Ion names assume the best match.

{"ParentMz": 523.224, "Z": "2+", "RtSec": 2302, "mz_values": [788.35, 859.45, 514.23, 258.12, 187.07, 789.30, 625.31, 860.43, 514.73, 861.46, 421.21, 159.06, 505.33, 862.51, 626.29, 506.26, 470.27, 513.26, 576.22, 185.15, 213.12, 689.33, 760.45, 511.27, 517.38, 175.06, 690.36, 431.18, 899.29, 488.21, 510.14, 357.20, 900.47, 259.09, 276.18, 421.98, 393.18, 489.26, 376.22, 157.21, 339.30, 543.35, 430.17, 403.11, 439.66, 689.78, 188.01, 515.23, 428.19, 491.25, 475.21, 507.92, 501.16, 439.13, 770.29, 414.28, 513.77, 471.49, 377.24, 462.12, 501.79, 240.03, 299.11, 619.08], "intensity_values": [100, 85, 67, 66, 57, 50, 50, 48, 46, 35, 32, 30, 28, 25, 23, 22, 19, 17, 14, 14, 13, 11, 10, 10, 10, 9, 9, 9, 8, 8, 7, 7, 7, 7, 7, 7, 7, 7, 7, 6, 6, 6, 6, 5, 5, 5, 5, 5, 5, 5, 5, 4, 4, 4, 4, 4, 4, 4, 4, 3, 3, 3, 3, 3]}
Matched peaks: 276.18 y2 +EK, 439.13 y3 +Y, 625.31 y5 +DA, 788.35 y6 +Y, 859.45 y7 +A, 430.17 y7(2+), 187.07 b2 +DA, 258.12 b3 +A, 421.21 b4 +Y, 770.29 b7 +DAY, 899.29 b8 +E, 240.03 b3-H2O, 403.11 b4-H2O, 159.06 a2, 393.18 a4, 514.23 p-H2O(2+), 626.29 y5 13C, 789.30 y6 13C, 860.43 y7 13C
Best candidate: DAAYDAYEK - very strong, 99%
Mods: none | Theoretical neutral mass: 1044.4400 Da | Explained intensity: 60% | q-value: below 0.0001 | Protein match: Glycolipid transfer protein domain-containing protein (AB1Y20_009221, A0AB34K0U5) | Species: Prymnesium parvum | Order taken from the database: D1-A2, D5-A6

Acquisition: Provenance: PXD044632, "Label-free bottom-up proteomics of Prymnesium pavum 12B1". Sample: Prymnesium parvum. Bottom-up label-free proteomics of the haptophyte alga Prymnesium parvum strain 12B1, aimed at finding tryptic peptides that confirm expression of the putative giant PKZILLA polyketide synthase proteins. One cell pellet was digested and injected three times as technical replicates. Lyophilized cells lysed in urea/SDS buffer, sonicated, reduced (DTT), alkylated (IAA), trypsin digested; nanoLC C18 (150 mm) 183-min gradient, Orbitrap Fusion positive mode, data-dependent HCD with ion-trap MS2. For digestion, trypsin was used. Instrument: Orbitrap Fusion, CID. Low-resolution MS/MS; allow 0.5 m/z on fragment masses.